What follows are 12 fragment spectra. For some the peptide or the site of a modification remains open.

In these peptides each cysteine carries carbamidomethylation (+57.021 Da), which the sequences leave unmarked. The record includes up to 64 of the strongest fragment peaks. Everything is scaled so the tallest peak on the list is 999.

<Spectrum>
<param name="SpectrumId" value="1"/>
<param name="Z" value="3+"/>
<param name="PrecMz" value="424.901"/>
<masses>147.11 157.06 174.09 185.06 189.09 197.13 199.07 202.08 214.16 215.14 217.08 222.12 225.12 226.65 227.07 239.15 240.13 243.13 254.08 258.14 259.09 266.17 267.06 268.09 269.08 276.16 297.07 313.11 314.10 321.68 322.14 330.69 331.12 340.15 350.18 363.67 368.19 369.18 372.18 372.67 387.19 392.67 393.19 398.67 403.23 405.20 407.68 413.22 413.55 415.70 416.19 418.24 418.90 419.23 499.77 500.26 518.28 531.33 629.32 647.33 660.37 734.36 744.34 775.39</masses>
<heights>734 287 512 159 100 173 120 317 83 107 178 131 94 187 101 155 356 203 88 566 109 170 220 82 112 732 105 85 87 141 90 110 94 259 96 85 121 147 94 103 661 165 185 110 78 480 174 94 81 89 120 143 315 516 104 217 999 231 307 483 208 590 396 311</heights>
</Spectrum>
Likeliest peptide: QKQIDEIRDK
Confidence in the match: almost certain
Marked peaks: {"y1": 147.11, "b2-H2O": 239.15, "b2-NH3": 240.13, "y4++": 266.17, "y5-H2O++": 321.68, "y5++": 330.69, "b3-NH3": 368.19, "y3": 418.24, "p-H2O+++": 418.90, "p-NH3+++": 419.23, "y8-H2O++": 499.77, "y8-NH3++": 500.26, "y4": 531.33, "y5": 660.37, "y6": 775.39}

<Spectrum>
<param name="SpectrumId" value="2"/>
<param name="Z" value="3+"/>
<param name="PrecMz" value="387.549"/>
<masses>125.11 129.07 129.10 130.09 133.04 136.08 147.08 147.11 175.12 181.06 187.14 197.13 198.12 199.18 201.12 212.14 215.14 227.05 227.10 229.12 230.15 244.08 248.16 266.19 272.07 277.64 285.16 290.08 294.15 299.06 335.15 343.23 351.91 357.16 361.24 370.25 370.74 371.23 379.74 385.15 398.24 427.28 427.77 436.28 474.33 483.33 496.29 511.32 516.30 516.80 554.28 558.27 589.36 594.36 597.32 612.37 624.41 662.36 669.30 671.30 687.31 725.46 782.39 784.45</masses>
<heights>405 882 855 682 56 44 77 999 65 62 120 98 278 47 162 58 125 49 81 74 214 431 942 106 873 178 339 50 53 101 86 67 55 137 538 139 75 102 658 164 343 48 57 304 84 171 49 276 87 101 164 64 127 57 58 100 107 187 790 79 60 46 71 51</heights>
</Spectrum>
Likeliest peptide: no confident match

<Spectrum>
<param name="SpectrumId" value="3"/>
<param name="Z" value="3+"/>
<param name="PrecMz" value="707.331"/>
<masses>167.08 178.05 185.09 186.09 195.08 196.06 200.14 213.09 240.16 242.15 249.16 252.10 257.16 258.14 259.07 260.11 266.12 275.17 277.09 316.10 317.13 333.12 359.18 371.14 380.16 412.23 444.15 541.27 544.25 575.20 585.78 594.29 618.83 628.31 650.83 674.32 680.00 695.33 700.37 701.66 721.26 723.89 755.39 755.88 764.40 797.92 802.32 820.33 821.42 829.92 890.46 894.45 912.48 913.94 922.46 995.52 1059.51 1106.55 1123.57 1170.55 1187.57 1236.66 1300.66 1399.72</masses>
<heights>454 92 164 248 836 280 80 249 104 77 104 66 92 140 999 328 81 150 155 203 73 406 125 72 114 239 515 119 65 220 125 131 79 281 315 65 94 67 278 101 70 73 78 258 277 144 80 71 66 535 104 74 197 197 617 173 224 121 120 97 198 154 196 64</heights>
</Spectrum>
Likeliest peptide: no confident match

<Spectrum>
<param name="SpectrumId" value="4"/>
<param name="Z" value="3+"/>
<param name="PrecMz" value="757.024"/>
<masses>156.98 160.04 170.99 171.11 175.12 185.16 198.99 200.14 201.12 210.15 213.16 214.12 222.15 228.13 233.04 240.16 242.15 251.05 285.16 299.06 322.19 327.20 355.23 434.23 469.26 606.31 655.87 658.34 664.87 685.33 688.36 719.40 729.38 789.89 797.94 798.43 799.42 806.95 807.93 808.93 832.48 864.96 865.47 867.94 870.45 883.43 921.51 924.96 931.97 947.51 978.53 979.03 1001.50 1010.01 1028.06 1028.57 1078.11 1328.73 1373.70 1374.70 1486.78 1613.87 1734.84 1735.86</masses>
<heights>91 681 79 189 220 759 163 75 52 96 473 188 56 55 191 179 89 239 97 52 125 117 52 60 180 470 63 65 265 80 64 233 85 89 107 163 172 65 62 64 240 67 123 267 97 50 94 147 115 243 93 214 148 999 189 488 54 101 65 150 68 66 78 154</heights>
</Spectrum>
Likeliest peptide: none found

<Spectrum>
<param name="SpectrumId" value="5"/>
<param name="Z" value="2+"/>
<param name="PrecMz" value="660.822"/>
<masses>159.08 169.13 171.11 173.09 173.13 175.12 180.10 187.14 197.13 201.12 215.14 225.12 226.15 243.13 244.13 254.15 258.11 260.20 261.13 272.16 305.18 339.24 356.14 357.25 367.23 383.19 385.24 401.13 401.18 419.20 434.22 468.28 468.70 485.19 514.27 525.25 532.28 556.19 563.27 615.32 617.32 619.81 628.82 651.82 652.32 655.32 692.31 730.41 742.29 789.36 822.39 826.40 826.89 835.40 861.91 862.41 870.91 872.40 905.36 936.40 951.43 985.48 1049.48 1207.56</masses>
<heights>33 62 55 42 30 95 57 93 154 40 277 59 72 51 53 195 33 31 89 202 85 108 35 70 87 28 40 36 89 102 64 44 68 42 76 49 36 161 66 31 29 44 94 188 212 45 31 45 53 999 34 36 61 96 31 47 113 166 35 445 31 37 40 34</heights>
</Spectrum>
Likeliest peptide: none found

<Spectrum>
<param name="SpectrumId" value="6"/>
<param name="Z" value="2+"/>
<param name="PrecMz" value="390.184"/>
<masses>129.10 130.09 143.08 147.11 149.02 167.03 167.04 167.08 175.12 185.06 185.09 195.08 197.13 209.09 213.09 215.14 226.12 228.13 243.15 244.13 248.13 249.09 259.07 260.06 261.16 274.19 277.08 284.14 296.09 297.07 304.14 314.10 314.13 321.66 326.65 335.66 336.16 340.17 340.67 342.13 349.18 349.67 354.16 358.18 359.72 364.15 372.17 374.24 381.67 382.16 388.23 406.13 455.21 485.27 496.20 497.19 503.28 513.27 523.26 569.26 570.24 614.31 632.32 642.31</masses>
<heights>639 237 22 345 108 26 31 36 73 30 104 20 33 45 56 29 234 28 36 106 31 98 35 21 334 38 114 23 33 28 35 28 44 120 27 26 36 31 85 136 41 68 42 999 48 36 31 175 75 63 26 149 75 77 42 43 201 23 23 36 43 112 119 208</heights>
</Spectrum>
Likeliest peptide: M(+15.99)EEAVGK
Confidence in the match: more likely than not
Marked peaks: {"y1-H2O": 129.10, "y1-NH3": 130.09, "y1": 147.11, "b2-CH4SO": 213.09, "int(AVG)": 228.13, "a2": 249.09, "b2-H2O": 259.07, "b2": 277.08, "b3-CH4SO": 342.13, "p-CH4SO++": 358.18, "y4": 374.24, "p-NH3++": 381.67, "b3": 406.13, "y5-H2O": 485.27, "y5": 503.28, "b6-CH4SO": 569.26, "y6-H2O": 614.31, "y6": 632.32}

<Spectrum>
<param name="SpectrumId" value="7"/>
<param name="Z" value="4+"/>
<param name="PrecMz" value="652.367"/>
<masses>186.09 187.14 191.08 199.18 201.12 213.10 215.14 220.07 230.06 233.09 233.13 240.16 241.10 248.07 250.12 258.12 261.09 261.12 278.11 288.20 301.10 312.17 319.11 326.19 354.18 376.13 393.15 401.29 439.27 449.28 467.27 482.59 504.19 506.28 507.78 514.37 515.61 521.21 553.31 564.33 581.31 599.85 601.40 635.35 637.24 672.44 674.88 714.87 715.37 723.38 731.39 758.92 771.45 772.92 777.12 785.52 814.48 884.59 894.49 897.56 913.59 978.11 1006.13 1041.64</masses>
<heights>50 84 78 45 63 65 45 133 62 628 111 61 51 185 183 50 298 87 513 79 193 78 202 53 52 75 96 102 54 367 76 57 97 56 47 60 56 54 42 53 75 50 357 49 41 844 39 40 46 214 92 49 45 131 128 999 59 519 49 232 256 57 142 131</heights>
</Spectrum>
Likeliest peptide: none found

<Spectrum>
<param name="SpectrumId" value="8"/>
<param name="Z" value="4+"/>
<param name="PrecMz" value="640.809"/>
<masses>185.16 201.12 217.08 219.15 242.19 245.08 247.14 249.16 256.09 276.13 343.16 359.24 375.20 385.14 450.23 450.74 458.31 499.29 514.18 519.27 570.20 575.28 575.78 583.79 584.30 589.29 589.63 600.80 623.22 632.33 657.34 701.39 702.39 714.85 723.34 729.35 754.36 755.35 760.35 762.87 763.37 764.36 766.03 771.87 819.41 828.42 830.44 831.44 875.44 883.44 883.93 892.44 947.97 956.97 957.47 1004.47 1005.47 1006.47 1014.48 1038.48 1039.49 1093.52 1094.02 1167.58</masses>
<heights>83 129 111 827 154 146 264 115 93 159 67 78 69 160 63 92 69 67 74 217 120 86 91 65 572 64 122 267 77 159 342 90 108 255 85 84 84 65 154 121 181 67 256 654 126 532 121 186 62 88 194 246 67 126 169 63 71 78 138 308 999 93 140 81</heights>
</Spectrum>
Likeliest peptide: unidentified

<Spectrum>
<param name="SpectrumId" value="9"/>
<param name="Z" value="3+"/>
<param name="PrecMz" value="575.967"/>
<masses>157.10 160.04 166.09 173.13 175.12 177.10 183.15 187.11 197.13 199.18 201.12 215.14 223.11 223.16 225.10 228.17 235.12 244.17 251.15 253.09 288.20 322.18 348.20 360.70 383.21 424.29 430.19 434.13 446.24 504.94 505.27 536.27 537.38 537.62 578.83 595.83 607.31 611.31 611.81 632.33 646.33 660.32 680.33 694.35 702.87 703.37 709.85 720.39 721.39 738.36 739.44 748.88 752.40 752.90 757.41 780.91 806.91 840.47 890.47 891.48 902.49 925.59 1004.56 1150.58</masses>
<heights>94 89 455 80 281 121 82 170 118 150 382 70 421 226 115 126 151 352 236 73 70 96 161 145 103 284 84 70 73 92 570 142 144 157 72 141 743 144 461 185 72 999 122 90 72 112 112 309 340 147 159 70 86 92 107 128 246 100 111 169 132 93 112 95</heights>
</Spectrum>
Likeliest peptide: no peptide assigned

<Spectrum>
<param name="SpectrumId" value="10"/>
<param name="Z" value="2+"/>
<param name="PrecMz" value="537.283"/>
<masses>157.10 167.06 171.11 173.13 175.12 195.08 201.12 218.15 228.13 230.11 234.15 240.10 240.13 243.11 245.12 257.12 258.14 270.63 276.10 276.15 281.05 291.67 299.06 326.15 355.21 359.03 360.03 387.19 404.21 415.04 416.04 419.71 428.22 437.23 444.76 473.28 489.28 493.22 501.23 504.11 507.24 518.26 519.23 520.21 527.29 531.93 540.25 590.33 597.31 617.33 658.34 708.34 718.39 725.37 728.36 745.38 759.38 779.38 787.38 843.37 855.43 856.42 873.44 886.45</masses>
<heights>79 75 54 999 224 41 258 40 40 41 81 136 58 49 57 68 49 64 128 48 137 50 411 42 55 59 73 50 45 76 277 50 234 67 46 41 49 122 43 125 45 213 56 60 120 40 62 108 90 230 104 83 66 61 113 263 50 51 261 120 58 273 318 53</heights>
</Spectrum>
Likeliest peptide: TVQQVNQEK
Confidence in the match: almost certain
Marked peaks: {"a2": 173.13, "b2": 201.12, "int(VQ)": 228.13, "int(NQ)": 243.11, "int(QQ)": 257.12, "y2-H2O": 258.14, "y2": 276.15, "y3-NH3": 387.19, "y3": 404.21, "y7-H2O++": 428.22, "y7++": 437.23, "y4-NH3": 501.23, "y4": 518.26, "y5": 617.33, "y6-NH3": 728.36, "y6": 745.38, "y7-H2O": 855.43, "y7-NH3": 856.42, "y7": 873.44}

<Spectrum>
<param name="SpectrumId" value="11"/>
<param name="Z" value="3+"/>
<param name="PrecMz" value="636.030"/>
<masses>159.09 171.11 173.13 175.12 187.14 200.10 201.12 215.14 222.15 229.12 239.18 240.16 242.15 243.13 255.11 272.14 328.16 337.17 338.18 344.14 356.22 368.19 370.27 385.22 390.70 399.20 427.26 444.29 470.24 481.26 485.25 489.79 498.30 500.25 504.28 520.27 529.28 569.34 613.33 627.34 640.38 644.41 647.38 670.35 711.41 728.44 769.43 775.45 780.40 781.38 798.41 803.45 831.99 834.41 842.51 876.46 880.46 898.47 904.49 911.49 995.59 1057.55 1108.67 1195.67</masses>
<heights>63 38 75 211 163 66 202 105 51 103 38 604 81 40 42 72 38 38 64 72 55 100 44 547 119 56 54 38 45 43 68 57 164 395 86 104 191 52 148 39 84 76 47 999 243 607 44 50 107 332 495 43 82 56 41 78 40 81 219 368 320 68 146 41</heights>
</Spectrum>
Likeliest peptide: no peptide assigned

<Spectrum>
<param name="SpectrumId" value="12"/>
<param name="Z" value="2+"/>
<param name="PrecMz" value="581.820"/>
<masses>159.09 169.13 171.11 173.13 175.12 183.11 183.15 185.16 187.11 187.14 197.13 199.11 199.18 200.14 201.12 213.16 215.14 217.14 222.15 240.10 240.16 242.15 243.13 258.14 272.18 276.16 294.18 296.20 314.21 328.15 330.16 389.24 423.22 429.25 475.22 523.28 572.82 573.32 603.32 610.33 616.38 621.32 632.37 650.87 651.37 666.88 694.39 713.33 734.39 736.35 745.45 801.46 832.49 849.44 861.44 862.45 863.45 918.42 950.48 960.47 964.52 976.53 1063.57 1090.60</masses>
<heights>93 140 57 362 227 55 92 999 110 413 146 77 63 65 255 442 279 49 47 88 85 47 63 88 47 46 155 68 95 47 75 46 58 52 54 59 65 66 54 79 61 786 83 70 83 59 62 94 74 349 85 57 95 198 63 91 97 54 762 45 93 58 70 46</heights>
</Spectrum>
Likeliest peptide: VLTIDPTEFK
Confidence in the match: almost certain
Marked peaks: {"int(PT-CO)": 171.11, "a2": 185.16, "int(LT-CO)": 187.14, "int(LT-H2O)": 197.13, "int(PT)": 199.11, "b2": 213.16, "int(LT)": 215.14, "y2": 294.18, "b3-H2O": 296.20, "b3": 314.21, "int(PTE)": 328.15, "int(TID)": 330.16, "y3": 423.22, "int(PTEF)": 475.22, "y9-H2O++": 523.28, "p-H2O++": 572.82, "p-H2O++ isotope": 573.32, "y5-H2O": 603.32, "y5": 621.32, "y6": 736.35, "y7": 849.44, "y8": 950.48, "y9": 1063.57}

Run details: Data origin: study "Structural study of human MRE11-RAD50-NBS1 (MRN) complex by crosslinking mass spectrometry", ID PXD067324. The sample is from Homo sapiens. Peptides were generated by digestion with trypsin. Acquisition instrument: Orbitrap Exploris 480. Where isotope peaks gave a fragment's charge, it was converted to its singly charged m/z.